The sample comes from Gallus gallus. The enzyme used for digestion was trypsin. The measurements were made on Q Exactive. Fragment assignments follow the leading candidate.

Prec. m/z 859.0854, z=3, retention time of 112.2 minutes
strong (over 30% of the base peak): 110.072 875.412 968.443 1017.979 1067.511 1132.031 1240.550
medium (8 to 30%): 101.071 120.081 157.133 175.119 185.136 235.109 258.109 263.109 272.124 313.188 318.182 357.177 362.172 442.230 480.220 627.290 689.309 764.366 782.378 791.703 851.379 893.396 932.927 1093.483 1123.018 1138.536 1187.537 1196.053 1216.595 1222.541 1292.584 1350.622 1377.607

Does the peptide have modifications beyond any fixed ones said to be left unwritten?
Reportable modification: yes; deamidation on N8.

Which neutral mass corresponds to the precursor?
Take the m/z, subtract 1.00728, multiply what remains by 3, and you get 2574.234 Da.

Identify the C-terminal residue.
R, arginine.

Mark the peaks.
  175.12 y1
  1138.54 y9
  627.29 y10++
  1350.62 y11
  782.38 y13++
  875.41 y15++
  932.93 y16++
  968.44 y17++
  1017.98 y18++
  1067.51 y19++
  1132.03 y20++
  1196.05 y21++
  313.19 b3
  442.23 b4
  1123.02 y20-H2O++
  1187.54 y21-NH3++
  157.13 a2
  258.11 int(QE)
  357.18 int(QEV)
  101.07 Imm-Q
  120.08 Imm-F

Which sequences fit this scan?
AIQEVVAN[Deamidated]GEGRPDEEWVFVSSR, 0.99

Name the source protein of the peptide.
GDP-L-fucose synthase (TSTA3, A0A8V0XUH8), residues 24 to 46.

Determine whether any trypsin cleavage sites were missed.
No, none.

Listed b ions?
b3 and b4.

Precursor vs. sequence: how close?
theoretical_mz=859.0856; error=-0.3 ppm.